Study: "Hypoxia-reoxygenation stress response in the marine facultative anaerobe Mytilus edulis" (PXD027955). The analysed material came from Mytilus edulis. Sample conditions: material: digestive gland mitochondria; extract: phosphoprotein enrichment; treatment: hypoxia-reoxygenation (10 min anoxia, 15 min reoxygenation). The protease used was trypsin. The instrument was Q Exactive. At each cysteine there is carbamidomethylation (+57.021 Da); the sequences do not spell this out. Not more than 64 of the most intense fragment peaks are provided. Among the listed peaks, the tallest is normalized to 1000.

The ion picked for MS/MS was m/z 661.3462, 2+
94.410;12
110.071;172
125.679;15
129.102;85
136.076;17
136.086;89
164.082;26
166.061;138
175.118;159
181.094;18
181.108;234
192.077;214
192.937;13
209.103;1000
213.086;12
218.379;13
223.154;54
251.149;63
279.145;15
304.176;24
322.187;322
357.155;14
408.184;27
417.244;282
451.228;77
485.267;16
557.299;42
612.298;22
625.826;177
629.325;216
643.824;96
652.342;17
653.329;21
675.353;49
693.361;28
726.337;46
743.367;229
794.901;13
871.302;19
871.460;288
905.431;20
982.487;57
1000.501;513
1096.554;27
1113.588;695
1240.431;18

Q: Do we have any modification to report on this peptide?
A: None to report.

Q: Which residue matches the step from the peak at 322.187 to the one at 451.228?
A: The spacing comes out at 129.041. That corresponds to glutamate (E), residue mass 129.043.

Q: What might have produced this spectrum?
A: AHLEKNPDLER
Probability correct: 0.99

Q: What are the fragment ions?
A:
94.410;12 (none)
110.071;172 (imm. H)
125.679;15 (none)
129.102;85 (none)
136.076;17 (none)
136.086;89 (none)
164.082;26 (none)
166.061;138 (none)
175.118;159 (y_1)
181.094;18 (none)
181.108;234 (a_2)
192.077;214 (none)
192.937;13 (none)
209.103;1000 (b_2)
213.086;12 (PD internal)
218.379;13 (none)
223.154;54 (HL-CO internal)
251.149;63 (HL internal)
279.145;15 (none)
304.176;24 (b_3-H2O)
322.187;322 (b_3)
357.155;14 (none)
408.184;27 (none)
417.244;282 (y_3)
451.228;77 (b_4)
485.267;16 (LEKN internal)
557.299;42 (y_9²⁺)
612.298;22 (y_5-NH3)
625.826;177 (y_10²⁺)
629.325;216 (y_5)
643.824;96 (none)
652.342;17 (precursor-H2O²⁺)
653.329;21 (none)
675.353;49 (b_6-H2O)
693.361;28 (b_6)
726.337;46 (y_6-NH3)
743.367;229 (y_6)
794.901;13 (none)
871.302;19 (none)
871.460;288 (y_7)
905.431;20 (none)
982.487;57 (y_8-H2O)
1000.501;513 (y_8)
1096.554;27 (y_9-NH3)
1113.588;695 (y_9)
1240.431;18 (none)

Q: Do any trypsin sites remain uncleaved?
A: 1; cleavage was missed after K5.

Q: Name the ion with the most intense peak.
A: The signal at m/z 209.103 is annotated b_2: the first 2 residues (AH), charge 1+.

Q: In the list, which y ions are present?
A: y1, y3, y5, y6, y7, y8, y9 and y10.

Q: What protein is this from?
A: 60S acidic ribosomal protein P0 (MEDL_26391, A0A8S3RZZ6), residues 67 to 77.